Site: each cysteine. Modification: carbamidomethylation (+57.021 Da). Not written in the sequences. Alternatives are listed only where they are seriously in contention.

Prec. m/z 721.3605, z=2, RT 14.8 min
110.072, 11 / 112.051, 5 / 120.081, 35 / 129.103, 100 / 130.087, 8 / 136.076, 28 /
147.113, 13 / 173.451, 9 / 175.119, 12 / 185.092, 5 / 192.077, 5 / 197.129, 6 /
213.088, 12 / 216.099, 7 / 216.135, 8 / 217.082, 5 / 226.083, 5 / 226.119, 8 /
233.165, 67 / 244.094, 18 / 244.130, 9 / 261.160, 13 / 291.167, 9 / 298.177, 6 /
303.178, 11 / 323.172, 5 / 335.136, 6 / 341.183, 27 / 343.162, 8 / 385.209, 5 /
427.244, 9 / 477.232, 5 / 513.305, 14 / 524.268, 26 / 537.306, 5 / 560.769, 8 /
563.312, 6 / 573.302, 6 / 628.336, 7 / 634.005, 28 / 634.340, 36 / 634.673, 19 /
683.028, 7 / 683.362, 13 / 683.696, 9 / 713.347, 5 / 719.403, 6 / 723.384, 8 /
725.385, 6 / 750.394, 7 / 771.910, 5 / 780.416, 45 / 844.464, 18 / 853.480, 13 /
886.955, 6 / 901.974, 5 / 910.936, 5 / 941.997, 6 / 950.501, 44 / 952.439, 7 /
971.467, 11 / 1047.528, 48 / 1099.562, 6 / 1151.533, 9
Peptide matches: {"NEVKWEMYSKK": 0.90}
Mods: none
Formula: C65H100N16O19S
Monoisotopic mass: 1440.7071 Da
Mass error: -0.5 ppm
Explained intensity: 23%
Backbone bonds with an ion: 4 of 10
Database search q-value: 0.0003
Precursor neutral mass: 1440.706 Da
Residues the ladder does not order: N1-E2, W5-K10
Peak assignments:
129.103	y(1)-H2O
136.076	Imm-Y
244.094	b(2)
147.113	y(1)
971.467	y(7)
343.162	b(3)
130.087	y(1)-NH3
216.099	a(2)
1099.562	y(8)
226.083	b(2)-H2O
477.232	y(7)-H2O++

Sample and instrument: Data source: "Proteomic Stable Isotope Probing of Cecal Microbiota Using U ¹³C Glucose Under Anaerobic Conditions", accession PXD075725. Proteins extracted from anaerobic cultures, FASP trypsin digestion (30 kDa filters), desalted; 1 µg peptides on XSelect CSH C18 nanoLC, 90 min gradient, Orbitrap Fusion DDA, HCD MS2 at 30,000 resolution, 5 m/z isolation window. The sample: organism: mouse cecal microbiota; treatment: 100% U-13C glucose labelling; medium: deoxygenated M9 medium with 0.3 g/L sodium thioglycolate; setting: anaerobic incubation. The sample was digested using trypsin. Recorded with HCD fragmentation (instrument: Orbitrap Fusion Lumos).